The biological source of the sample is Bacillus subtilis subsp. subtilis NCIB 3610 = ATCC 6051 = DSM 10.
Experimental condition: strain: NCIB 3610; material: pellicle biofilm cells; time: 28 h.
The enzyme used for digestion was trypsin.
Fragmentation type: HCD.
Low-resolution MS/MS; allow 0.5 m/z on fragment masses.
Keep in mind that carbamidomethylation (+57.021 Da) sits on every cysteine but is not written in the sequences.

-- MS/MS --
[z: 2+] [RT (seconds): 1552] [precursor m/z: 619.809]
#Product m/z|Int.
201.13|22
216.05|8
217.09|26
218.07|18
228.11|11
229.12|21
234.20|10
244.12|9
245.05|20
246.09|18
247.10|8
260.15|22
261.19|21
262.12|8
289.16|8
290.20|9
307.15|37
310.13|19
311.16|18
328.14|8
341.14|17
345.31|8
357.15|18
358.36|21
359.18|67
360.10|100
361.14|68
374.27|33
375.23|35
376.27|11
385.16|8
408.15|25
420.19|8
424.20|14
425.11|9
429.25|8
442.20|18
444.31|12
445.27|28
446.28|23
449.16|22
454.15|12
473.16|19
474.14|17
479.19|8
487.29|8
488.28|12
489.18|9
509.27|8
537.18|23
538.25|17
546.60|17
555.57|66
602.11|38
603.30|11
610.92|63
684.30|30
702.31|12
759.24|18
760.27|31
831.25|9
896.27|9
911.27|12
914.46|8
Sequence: EK(but)NLFETCK
Estimated probability: 85%
Also possible: anything else (15%)
Modifications: butyrylation on K2 | Molecular formula: C54H87N13O18S | Calculated mass: 1237.6013 Da | Intensity explained: 25% | Cleavages seen: 7 of 8 | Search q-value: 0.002 | Protein match: Succinate--CoA ligase [ADP-forming] subunit alpha (sucD, P80865) | Observed mass: 1237.603 Da
Annotated peaks:
555.57 y(8)++
610.92 prec-H2O++
307.15 y(2)
684.30 y(5)
408.15 y(3)
537.18 y(4)
310.13 b(2)-H2O
442.20 b(3)
424.20 b(3)-H2O
702.31 b(5)
289.16 y(2)-H2O
328.14 b(2)
914.46 b(7)-H2O